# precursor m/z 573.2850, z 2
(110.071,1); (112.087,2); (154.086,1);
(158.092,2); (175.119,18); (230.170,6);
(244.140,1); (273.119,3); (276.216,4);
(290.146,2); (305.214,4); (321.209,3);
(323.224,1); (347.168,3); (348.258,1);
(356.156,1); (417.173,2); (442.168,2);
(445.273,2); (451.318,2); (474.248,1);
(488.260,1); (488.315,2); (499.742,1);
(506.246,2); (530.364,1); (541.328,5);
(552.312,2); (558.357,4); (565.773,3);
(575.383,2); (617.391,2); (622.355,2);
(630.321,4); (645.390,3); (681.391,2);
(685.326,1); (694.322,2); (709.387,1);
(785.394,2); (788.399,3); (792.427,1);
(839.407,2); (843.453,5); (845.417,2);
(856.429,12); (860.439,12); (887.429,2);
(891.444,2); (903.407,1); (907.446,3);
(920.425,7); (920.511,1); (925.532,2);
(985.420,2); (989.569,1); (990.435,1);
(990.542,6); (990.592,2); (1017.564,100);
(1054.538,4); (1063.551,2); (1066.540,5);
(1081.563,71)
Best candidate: (tmtpro)-M(ox)GLSM(ox)DR [highly likely]
Molecular formula: C39[13C]7H81N11[15N]2O16S2
Calculated monoisotopic mass: 1144.5541 Da
Matched intensity: 19%
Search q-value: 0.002
Order not fixed by the main ion series: G2-L3
Assigned peaks: 112.087: immonium R-NH3 | 158.092: y1-NH3 | 175.119: y1 | 273.119: y2-NH3 | 290.146: y2 | 305.214: whole tag | 445.273: b2-CH4SO | 558.357: b3-CH4SO | 622.355: b3 | 630.321: y6-CH4SO | 645.390: b4-CH4SO | 681.391: a4 | 694.322: y6 | 709.387: b4 | 792.427: b5-CH4SO | 856.429: b5 | 907.446: b6-CH4SO

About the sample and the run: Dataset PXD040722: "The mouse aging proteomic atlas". Taxon: Mus musculus. Sample details: strain: C57BL/6J; genotype: wild type; mixed in run: ages 6, 15, 24 and 30 months. Proteins were proteolysed with trypsin. For these measurements the instrument was Orbitrap Fusion Lumos.